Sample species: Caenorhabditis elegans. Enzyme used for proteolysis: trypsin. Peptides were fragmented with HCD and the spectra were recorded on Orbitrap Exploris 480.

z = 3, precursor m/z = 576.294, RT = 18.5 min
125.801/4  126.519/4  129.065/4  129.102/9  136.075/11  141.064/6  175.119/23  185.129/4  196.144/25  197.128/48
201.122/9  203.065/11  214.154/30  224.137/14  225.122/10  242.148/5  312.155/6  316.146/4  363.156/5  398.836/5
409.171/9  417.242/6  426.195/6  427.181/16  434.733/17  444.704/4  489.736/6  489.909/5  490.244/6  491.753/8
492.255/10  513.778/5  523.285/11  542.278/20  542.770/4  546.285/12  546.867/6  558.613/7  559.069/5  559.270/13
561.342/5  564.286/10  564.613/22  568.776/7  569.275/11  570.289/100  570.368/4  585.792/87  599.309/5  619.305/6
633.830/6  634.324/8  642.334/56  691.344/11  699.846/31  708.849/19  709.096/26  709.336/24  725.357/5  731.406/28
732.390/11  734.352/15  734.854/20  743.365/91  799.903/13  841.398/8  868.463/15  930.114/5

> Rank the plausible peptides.
* QLSDLSTNHGKELER | almost certain

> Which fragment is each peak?
| m/z | ion |
|---|---|
| 175.119 | y1 |
| 201.122 | int LS |
| 203.065 | int SD |
| 214.154 | a2 |
| 224.137 | b2-H2O |
| 225.122 | b2-NH3 |
| 242.148 | b2 |
| 312.155 | b3-NH3 |
| 316.146 | int LSD |
| 417.242 | y3 |
| 426.195 | b4-H2O |
| 427.181 | b4-NH3 |
| 434.733 | y7(2+) |
| 489.736 | b9-H2O(2+) |
| 491.753 | y8(2+) |
| 492.255 | y8(2+) iso1 |
| 542.278 | y9(2+) |
| 546.285 | y4 |
| 570.289 | precursor-H2O(3+) |
| 585.792 | y10(2+) |
| 633.830 | y11-NH3(2+) |
| 642.334 | y11(2+) |
| 691.344 | y12-NH3(2+) |
| 699.846 | y12(2+) |
| 731.406 | y6 |
| 734.352 | y13-H2O(2+) |
| 734.854 | y13-NH3(2+) |
| 743.365 | y13(2+) |
| 799.903 | y14(2+) |
| 841.398 | b8-H2O |
| 868.463 | y7 |

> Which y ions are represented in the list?
y1, y3, y4, y6, y7, y8, y9, y10, y11, y12, y13 and y14.

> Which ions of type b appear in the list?
b2.